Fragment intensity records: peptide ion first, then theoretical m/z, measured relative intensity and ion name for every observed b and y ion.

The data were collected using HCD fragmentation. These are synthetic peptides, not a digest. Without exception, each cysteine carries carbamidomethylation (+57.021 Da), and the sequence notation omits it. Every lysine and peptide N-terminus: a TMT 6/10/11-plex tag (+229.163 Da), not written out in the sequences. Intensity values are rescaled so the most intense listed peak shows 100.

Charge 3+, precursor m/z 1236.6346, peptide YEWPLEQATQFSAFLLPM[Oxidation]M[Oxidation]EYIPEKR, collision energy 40
[175.119,10%] y1
[266.692,6%] y2^2
[379.740,7%] y4^2
[393.234,21%] b1
[517.813,3%] y6^2
[522.276,81%] b2
[532.377,26%] y2
[582.335,2%] y7^2
[661.419,2%] y3
[708.355,100%] b3
[729.370,3%] y9^2
[758.472,33%] y4
[805.408,11%] b4
[871.556,9%] y5
[918.492,54%] b5
[1034.620,12%] y6
[1047.535,59%] b6
[1163.662,10%] y7
[1175.593,30%] b7
[1246.631,27%] b8
[1347.678,8%] b9
[1475.737,6%] b10

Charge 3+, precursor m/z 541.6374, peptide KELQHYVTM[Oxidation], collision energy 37
[166.053,19%] y1
[267.101,21%] y2
[358.739,8%] b2^2
[415.281,13%] b3^2
[479.310,100%] b4^2
[547.840,93%] b5^2
[587.428,2%] b1
[629.371,12%] b6^2
[678.906,2%] b7^2
[716.471,3%] b2
[829.555,5%] b3
[957.613,17%] b4

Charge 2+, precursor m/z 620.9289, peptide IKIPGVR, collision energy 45
[175.119,100%] y1
[271.176,7%] y5^2
[274.187,4%] y2
[331.209,4%] y3
[343.254,48%] b1
[428.262,71%] y4
[484.339,22%] b5^2
[533.873,4%] b6^2
[541.346,15%] y5
[700.512,47%] b2
[813.596,20%] b3
[898.604,14%] y6
[967.670,9%] b5

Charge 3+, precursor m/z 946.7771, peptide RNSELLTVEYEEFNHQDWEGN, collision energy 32
[133.061,19%] y1
[190.082,15%] y2
[358.698,11%] b4^2
[415.240,21%] b5^2
[471.782,35%] b6^2
[522.306,54%] b7^2
[571.840,44%] b8^2
[636.361,100%] b9^2
[717.893,17%] b10^2
[782.414,30%] b11^2
[829.473,12%] b5
[846.936,32%] b12^2
[920.470,14%] b13^2
[942.557,9%] b6
[977.491,22%] b14^2
[1046.021,10%] b15^2
[1167.564,21%] b17^2
[1260.603,12%] b18^2
[1325.125,8%] b19^2

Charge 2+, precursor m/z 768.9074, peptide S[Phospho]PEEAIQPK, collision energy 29
[376.276,8%] y1
[397.169,96%] b1
[473.328,100%] y2
[601.387,25%] y3
[623.264,9%] b3
[714.471,11%] y4
[752.307,17%] b4
[785.508,18%] y5
[823.344,12%] b5
[914.551,11%] y6
[936.428,14%] b6
[1043.593,1%] y7
[1064.486,25%] b7
[1140.646,68%] y8